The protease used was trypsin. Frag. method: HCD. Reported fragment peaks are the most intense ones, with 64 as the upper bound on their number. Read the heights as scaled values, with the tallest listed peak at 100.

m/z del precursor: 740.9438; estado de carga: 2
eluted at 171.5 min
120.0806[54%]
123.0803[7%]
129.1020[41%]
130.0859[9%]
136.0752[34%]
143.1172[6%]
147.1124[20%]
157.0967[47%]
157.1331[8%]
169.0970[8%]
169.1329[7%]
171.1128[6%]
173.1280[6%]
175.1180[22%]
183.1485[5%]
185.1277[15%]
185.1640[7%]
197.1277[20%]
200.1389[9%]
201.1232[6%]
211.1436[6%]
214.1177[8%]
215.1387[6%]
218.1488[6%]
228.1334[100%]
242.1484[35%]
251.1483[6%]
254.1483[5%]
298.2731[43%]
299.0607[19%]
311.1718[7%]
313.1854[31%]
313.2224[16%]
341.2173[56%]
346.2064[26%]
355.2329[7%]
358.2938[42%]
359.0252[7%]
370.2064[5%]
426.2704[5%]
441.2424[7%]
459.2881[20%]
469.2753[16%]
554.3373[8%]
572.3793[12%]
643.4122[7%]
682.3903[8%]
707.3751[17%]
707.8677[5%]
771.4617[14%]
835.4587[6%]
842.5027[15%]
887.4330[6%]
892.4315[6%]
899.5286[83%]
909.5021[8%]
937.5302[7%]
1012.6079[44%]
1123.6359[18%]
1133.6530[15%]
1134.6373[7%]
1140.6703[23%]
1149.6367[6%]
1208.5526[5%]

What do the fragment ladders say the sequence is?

The precursor sits at m/z 740.9438 with charge 2+, so the neutral mass is 1479.873 Da.

The y ions, taken from the C-terminus, build up from water plus a proton (19.018):
y1 147.1124: +128.0946 = K
y2 218.1488: +71.0364 = A
y(n) 346.2064: +128.0576 = maybe Q, or A + G; order not shown
y(n) 459.2881: +113.0817 = L/I
y(n) 572.3793: +113.0912 = L/I
y(n) 643.4122: +71.0329 = A
y(n) 842.5027: +199.0905 = maybe A + Q; order not shown
y(n) 899.5286: +57.0259 = G
y(n) 1012.6079: +113.0793 = L/I
y(n) 1140.6703: +128.0624 = Q
Final y -> MH+: 340.21 = a gap of unknown composition

The b series goes from the N-terminus, and its starting value is a proton (1.007):
b(n) 157.0967: +156.0894 = maybe R, or G + V; order not shown
b(n) 228.1334: +71.0367 = A
b(n) 341.2173: +113.0839 = L/I
b(n) 469.2753: +128.0580 = Q

What the steps support is <156.0894>ALQLG<199.0905>ALL<128.0576>AK; they leave the rest open. Each L may be isoleucine.

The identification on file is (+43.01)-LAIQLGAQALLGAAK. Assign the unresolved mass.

- (+43.01)-L: calculated 156.090, observed 156.0894
- AQ: calculated 199.096, observed 199.0905
- GA: calculated 128.059, observed 128.0576
Peptide mass: 1479.877 Da (calculated).

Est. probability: 0.99
Peak identities:
147.1124 → y1
218.1488 → y2
346.2064 → y4
459.2881 → y5
572.3793 → y6
643.4122 → y7
842.5027 → y9
899.5286 → y10
1012.6079 → y11
1140.6703 → y12
157.0967 → b1
228.1334 → b2
341.2173 → b3
469.2753 → b4
130.0859 → y1-NH3
201.1232 → y2-NH3
1123.6359 → y12-NH3
129.1020 → a1
200.1389 → a2
313.2224 → a3
143.1172 → internal LG-CO
157.1331 → internal AI-CO
171.1128 → internal LG
185.1277 → internal AI
242.1484 → internal IQ
313.1854 → internal AIQ
355.2329 → internal IQL
370.2064 → internal QLGA
426.2704 → internal AIQL